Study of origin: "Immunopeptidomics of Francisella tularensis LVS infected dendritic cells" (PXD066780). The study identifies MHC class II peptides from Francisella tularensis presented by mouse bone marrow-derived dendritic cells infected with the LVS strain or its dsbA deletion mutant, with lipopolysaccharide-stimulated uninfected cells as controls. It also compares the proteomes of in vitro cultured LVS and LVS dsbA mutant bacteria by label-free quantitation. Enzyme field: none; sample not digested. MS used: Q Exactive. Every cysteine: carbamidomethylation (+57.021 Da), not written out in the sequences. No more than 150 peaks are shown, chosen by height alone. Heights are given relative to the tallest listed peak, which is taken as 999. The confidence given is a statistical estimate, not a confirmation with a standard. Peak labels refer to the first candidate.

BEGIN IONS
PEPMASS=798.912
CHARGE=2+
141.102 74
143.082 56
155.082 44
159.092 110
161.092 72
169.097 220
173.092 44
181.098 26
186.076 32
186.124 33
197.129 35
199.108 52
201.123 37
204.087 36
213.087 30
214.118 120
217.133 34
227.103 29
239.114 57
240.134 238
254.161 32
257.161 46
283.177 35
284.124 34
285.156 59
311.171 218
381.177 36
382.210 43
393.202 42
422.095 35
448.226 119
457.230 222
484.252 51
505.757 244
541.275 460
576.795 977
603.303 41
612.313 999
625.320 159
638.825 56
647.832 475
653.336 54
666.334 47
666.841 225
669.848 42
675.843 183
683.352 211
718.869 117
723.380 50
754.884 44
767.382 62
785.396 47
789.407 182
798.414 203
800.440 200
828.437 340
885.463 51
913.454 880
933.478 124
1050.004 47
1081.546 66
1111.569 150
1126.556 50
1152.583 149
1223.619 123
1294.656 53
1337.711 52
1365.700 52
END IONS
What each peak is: 161.092 [y2], 254.161 [b2], 785.396 [b7], 913.454 [b8], 457.230 [b8²⁺], 505.757 [b9²⁺], 1081.546 [b10], 541.275 [b10²⁺], 1152.583 [b11], 576.795 [b11²⁺], 1223.619 [b12], 612.313 [b12²⁺], 1294.656 [b13], 647.832 [b13²⁺], 1365.700 [b14], 683.352 [b14²⁺], 718.869 [b15²⁺], 143.082 [y2-H2O], 214.118 [y3-H2O], 285.156 [y4-H2O], 666.334 [b6-H2O], 767.382 [b7-H2O], 448.226 [b8-H2O²⁺], 603.303 [b12-H2O²⁺], 638.825 [b13-H2O²⁺], 885.463 [a8], 141.102 [int. PA-CO], 169.097 [int. PA], 240.134 [int. PAA], 284.124 [int. PAD], 311.171 [int. PAAA], 381.177 [int. PPAD], 382.210 [int. PAAAA]
Leading candidate: RPPADFTQPAAAAAAAA
Confidence: 99%
Modifications: none
Molecular formula: C70H109N21O22
Share of listed intensity explained: 70%
Backbone bonds with an ion: 10 of 16
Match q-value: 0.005
Taxon: Mus musculus
Precursor neutral mass: 1595.809 Da